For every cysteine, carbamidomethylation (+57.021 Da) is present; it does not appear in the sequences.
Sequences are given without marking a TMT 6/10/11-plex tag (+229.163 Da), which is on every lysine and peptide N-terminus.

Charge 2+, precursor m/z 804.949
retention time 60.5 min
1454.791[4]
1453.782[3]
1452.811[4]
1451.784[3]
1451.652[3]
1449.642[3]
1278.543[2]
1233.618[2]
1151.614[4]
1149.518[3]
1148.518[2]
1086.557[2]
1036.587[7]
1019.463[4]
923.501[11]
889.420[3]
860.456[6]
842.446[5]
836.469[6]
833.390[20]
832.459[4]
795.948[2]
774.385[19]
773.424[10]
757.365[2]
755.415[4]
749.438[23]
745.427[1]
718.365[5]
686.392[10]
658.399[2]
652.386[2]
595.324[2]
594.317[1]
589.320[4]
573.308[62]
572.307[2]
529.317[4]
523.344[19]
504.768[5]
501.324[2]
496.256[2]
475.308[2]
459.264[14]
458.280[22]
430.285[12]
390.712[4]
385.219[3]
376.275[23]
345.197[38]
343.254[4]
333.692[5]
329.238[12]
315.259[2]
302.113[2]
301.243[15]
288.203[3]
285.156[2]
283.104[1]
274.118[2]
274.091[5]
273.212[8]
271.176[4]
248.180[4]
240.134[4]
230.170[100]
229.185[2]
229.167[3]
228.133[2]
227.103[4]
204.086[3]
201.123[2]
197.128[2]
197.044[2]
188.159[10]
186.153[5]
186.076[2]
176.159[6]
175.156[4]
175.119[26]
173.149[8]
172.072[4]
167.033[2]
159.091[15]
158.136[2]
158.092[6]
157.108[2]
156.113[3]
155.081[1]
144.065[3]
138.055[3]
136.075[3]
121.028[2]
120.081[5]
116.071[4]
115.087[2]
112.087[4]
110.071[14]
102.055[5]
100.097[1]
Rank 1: DIDISSPEFK
ID confidence: 99%
Elemental formula: C67[13C]8H119N13[15N]2O23 | Calculated monoisotopic mass: 1607.8812 Da | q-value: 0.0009 | Protein's organism: Homo sapiens | Neutral mass: 1607.883 Da | Residues whose order the peaks leave open: none
Labelled peaks: 102.055 is Imm-E; 120.081 is Imm-F; 230.170 is cleaved tag; 345.197 is b1; 376.275 is y1; 430.285 is a2; 458.280 is b2; 523.344 is y2; 573.308 is b3; 652.386 is y3; 658.399 is a4; 686.392 is b4; 745.427 is a5; 749.438 is y4; 755.415 is b5-H2O; 773.424 is b5; 795.948 is parent-H2O 2+; 832.459 is a6; 836.469 is y5; 842.446 is b6-H2O; 860.456 is b6; 923.501 is y6; 1036.587 is y7; 1086.557 is b8; 1151.614 is y8; 1233.618 is b9
Likely interfering peptide: VEMEDWEGNLR (2+, m/z 803.89): 175.119 is y1; 288.203 is y2; 459.264 is y4; 589.320 is b3; 718.365 is b4; 774.385 is y6; 833.390 is b5; 889.420 is y7; 1019.463 is b6; 1148.518 is b7; 1278.543 is y10

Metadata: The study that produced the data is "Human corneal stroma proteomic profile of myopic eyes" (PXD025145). Sample origin: Homo sapiens. Experimental condition: run type: fraction series; material: corneal stroma tissue (surgical lenticule); clinical group: myopia; tmt channels: low myopia (3 pools) and high myopia (3 pools); fraction: fraction 5. The proteins had been digested by trypsin. MS/MS on Q Exactive, fragmentation by HCD.